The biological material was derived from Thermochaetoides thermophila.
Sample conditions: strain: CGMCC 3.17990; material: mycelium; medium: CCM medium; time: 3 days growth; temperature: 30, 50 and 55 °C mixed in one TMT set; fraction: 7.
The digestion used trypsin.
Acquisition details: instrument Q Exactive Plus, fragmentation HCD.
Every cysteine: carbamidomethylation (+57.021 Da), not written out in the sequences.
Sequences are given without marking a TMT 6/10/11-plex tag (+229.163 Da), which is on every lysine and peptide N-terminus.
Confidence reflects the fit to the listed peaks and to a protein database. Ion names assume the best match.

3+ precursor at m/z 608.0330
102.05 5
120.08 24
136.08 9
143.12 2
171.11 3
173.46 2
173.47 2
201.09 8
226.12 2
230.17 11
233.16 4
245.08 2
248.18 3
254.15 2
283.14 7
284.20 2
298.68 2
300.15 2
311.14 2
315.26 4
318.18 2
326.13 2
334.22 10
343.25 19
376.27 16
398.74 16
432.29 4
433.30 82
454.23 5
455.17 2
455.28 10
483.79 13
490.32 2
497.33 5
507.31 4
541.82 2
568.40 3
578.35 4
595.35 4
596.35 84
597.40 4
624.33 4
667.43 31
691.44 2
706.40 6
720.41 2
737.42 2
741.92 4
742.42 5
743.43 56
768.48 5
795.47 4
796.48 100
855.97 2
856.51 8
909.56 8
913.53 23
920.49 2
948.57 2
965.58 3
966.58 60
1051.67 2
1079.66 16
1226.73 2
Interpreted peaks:
* 102.05 = immonium E
* 120.08 = immonium F
* 136.08 = immonium Y
* 143.12 = internal VA-CO
* 171.11 = internal VA
* 201.09 = internal AE
* 230.17 = whole tag
* 254.15 = internal PGV
* 283.14 = internal FY-CO
* 284.20 = internal IGL
* 298.68 = y3 2+
* 300.15 = internal VAE
* 311.14 = internal FY
* 315.26 = a1
* 318.18 = internal GLF
* 343.25 = b1
* 376.27 = y1
* 433.30 = y2
* 454.23 = internal PGVAE
* 497.33 = b3
* 578.35 = y3-H2O
* 596.35 = y3
* 667.43 = b5
* 743.43 = y4
* 768.48 = a6
* 796.48 = b6
* 856.51 = y5
* 909.56 = b7
* 913.53 = y6
* 948.57 = b8-H2O
* 966.58 = b8
* 1051.67 = a9
* 1079.66 = b9
* 1226.73 = b10
Call: IPGVAEIGLFYGK, confident, 99%
Modified residues: only the fixed ones
Mass error: -1.9 ppm
Explained intensity: 83%
Backbone bonds with an ion: 10 of 12
Protein's organism: Chaetomium thermophilum
Neutral mass: 1821.077 Da